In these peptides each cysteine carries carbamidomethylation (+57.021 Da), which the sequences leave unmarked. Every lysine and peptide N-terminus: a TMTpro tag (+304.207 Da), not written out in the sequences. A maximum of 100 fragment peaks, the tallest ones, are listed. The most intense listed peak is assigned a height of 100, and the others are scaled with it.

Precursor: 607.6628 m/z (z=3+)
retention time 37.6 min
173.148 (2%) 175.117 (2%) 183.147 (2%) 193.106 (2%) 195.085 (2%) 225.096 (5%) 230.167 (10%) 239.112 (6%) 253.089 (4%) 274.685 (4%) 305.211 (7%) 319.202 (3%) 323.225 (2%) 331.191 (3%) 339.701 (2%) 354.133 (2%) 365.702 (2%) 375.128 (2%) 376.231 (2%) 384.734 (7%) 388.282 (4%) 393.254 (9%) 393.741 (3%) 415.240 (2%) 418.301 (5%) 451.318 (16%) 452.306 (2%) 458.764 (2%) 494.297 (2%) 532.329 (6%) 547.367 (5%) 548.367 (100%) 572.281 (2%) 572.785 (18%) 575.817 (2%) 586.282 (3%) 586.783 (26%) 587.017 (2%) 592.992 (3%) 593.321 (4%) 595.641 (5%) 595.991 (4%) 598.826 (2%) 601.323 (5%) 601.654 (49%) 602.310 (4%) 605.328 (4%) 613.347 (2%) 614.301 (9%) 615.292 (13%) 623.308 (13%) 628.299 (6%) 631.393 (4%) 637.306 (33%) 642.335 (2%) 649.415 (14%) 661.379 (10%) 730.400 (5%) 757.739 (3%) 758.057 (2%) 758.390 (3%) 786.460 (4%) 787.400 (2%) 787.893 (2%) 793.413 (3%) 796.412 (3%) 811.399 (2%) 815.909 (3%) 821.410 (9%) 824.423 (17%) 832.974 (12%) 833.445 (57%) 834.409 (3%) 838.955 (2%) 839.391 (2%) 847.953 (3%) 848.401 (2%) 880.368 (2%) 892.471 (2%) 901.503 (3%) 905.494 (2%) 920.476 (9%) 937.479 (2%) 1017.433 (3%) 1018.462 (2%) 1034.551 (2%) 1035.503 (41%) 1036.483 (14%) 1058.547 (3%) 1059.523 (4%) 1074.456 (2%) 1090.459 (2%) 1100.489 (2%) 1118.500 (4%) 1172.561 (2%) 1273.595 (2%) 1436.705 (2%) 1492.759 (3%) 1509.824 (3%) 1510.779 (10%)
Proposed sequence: LNECVDHTPK
Estimated probability: 99%
Close rivals: none in contention
Chemical formula: C66[13C]14H131N17[15N]4O24S; Monoisotopic mass: 1819.9748 Da; Error: -4.5 ppm; Matched intensity: 49%; Source protein: Glutathione S-transferase omega-1 (GSTO1, P78417); Measured neutral mass: 1819.967 Da
Peak labels: 451.318 [y1] | 548.367 [y2] | 274.685 [y2^2] | 649.415 [y3] | 393.741 [y4^2] | 901.503 [y5] | 661.379 [b3] | 821.410 [b4] | 920.476 [b5] | 1035.503 [b6] | 1172.561 [b7] | 586.783 [b7^2] | 1273.595 [b8] | 637.306 [b8^2] | 384.734 [y4-H2O^2] | 628.299 [b8-H2O^2] | 793.413 [a4] | 601.654 [precursor-H2O^3] | 239.112 [int HT] | 375.128 [int CVD] | 305.211 [intact tag]

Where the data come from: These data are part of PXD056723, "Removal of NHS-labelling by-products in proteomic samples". Species in the dataset: Homo sapiens and Bos taurus. The digestion used trypsin. MS2 spectra: HCD, acquired on Orbitrap Ascend.